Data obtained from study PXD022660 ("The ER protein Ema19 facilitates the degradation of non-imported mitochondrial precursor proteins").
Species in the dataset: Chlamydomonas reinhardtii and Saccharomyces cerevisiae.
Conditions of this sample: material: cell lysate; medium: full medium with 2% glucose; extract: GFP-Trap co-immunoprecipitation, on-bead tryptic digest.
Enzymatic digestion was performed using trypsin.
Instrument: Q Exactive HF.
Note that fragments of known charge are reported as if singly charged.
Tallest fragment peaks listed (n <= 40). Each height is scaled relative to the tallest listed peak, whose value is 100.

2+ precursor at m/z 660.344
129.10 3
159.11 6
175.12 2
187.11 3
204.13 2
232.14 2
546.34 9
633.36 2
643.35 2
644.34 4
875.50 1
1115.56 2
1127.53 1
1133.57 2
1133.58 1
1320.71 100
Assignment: SVEENKSLTQGK
Confidence in the match: high, 90%
Competing matches: none found
Calculated monoisotopic mass: 1318.6729 Da; Share of listed intensity explained: 14%; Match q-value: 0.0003; Source protein: ATP-dependent RNA helicase DRS1 (DRS1, P32892)
Explained peaks: y2 at 204.13 | y6 at 633.36 | y8 at 875.50 | y10 at 1133.58 | b2 at 187.11 | y1-18 at 129.10 | y10-18 at 1115.56 | a2 at 159.11